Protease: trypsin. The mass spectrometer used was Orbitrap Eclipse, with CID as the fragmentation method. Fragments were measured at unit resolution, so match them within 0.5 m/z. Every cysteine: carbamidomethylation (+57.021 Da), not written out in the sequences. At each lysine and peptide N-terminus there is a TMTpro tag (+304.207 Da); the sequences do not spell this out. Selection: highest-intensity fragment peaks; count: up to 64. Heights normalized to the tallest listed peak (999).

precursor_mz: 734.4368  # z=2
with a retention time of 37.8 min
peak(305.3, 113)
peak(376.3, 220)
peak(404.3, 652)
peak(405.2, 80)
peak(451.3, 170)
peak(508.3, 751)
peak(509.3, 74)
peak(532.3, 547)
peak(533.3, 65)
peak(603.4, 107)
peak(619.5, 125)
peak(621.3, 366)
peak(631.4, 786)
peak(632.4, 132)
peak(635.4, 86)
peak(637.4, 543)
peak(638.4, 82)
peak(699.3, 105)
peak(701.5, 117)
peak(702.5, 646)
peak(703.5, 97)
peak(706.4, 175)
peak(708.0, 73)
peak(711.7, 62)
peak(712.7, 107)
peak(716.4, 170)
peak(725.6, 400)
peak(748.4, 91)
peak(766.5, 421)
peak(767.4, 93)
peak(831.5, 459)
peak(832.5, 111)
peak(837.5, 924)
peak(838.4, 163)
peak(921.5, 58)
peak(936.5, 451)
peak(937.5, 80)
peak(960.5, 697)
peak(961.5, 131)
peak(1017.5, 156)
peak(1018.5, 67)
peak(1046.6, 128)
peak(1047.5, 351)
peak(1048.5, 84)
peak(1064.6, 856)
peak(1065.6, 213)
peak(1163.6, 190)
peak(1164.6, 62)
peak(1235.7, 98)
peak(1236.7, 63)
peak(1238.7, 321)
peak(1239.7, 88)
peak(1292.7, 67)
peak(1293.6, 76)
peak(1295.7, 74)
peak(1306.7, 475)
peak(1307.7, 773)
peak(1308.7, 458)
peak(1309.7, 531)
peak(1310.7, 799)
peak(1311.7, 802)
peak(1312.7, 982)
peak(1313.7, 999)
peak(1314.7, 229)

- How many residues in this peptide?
  Residues: 8.

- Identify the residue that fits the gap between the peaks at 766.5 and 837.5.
  For a gap of 71.0, the match is alanine (A), with residue mass 71.0.

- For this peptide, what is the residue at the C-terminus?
  Residue: lysine (K).

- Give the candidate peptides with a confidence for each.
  {"VQVAEEGK": 0.99}

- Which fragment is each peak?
  376.3	a1
404.3	b1
405.2	b1 iso1
451.3	y1
508.3	y2
509.3	y2 iso1
532.3	b2
533.3	b2 iso1
603.4	a3
619.5	y3-H2O
631.4	b3
632.4	b3 iso1
637.4	y3
638.4	y3 iso1
702.5	b4
703.5	b4 iso1
725.6	parent-H2O^2+
748.4	y4-H2O
766.5	y4
767.4	y4 iso1
831.5	b5
832.5	b5 iso1
837.5	y5
838.4	y5 iso1
936.5	y6
937.5	y6 iso1
960.5	b6
961.5	b6 iso1
1017.5	b7
1018.5	b7 iso1
1046.6	y7-H2O
1064.6	y7
1065.6	y7 iso1

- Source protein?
  Hexokinase HKDC1 (HKDC1, Q2TB90), residues 95 to 102.

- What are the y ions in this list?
  y1, y2, y3, y4, y5, y6 and y7.

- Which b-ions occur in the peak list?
  b1, b2, b3, b4, b5, b6 and b7.